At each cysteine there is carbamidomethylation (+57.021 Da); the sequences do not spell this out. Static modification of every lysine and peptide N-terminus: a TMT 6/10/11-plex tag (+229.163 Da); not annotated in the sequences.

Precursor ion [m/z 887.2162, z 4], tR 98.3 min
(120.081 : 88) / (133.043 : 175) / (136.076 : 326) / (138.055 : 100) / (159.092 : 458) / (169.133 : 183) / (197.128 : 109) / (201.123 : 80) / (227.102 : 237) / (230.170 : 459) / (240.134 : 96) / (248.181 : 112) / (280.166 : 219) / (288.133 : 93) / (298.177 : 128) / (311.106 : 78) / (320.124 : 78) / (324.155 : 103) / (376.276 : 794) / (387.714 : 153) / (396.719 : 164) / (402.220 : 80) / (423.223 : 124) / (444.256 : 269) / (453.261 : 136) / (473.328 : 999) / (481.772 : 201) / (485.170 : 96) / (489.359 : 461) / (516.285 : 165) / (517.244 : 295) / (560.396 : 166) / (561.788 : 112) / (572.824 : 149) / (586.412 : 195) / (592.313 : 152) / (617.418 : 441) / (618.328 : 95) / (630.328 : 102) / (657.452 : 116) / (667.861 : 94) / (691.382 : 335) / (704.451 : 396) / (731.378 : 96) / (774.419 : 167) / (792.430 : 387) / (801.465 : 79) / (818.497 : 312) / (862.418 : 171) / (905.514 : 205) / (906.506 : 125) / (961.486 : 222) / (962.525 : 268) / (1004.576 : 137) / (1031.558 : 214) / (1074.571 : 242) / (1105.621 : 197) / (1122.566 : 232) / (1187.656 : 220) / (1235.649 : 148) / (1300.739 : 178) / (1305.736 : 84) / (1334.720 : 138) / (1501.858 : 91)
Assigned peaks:
ion	m/z
imm. C(cam)	133.043
imm. Y	136.076
imm. W	159.092
PV-CO internal	169.133
PV internal	197.128
TV internal	201.123
PE internal	227.102
whole tag	230.170
PVT-H2O internal	280.166
TW internal	288.133
PVT internal	298.177
YM(+15.99) internal	311.106
PEP internal	324.155
y1	376.276
PEPV internal	423.223
SSYM(+15.99) internal	485.170
y2	489.359
y3	560.396
b4	592.313
y4	617.418
b5	691.382
y5	704.451
b6-H2O	774.419
b6	792.430
y6-NH3	801.465
y6	818.497
b7	905.514
y7	1004.576
y8	1105.621
b9	1122.566
y9-NH3	1187.656
b10	1235.649
y10	1305.736
b11	1334.720
y12	1501.858
Peptide call: SSSTVTLGCLVSSYM(+15.99)PEPVTVTWNSGALK
Estimated confidence: 98%
PTMs: oxidation on M15
Precursor mass error: +4.4 ppm
Matched intensity: 60%
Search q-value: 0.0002
Precursor neutral mass: 3544.836 Da
Another precursor seems to contribute: GDDITMVLILPK (2+), giving b2 402.220, y2 473.328, b3 517.244, y3 586.412, b4 630.328, b5 731.378, b6 862.418, b7 961.486, b8 1074.571, b10 1300.739

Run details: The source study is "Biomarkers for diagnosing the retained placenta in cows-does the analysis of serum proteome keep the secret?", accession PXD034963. The sample was taken from Bos taurus. Sample conditions: material: serum; time: 12-24 h after calving; mixed groups: retained placenta and physiologic puerperium samples plus pooled internal standard. Protein digestion was performed with trypsin. Instrument for these spectra: Q Exactive.